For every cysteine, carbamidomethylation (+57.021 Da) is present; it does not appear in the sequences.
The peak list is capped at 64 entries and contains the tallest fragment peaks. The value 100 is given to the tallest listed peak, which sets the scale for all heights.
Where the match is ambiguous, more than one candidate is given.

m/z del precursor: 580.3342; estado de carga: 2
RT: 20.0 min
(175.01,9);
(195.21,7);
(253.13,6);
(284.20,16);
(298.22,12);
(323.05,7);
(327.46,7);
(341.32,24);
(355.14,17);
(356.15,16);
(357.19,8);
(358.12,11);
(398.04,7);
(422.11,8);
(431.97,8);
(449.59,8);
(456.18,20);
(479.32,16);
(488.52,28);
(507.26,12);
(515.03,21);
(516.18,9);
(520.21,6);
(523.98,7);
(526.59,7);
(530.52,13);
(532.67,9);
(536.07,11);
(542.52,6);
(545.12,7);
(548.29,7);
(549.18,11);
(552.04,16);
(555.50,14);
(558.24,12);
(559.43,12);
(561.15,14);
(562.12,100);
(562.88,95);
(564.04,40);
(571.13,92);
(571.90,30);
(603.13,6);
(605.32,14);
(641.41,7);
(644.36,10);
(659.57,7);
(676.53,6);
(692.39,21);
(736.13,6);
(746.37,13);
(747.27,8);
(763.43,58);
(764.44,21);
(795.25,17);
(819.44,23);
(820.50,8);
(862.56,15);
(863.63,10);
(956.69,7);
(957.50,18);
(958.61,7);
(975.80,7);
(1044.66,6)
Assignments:
mz,ion
298.22,b3
341.32,y3
431.97,y8²⁺
456.18,y4
488.52,y9²⁺
523.98,y10²⁺
555.50,y5
571.13,precursor-H2O²⁺
605.32,b6
676.53,a7
692.39,y6
746.37,y7-NH3
747.27,y7-NH3 isotope
763.43,y7
764.44,y7 isotope
819.44,b8
820.50,b8 isotope
862.56,y8
863.63,y8 isotope
956.69,b9
957.50,y9-H2O
ID: IAIVAHVDHGK
Confidence in the match: firm
Calculated monoisotopic mass: 1158.6509 Da
Precursor error: +2.5 ppm
Matched intensity: 40%
Backbone bonds with an ion: 9 of 10
Species: Cutibacterium granulosum
Termini: one end was not made by the enzyme

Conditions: The sample comes from Cutibacterium granulosum DSM 20700. Digestion protease: trypsin. The peptide ions were fragmented by CID; the mass spectrometer was Orbitrap Fusion Lumos. The fragment scans are low resolution (about ±0.5 m/z).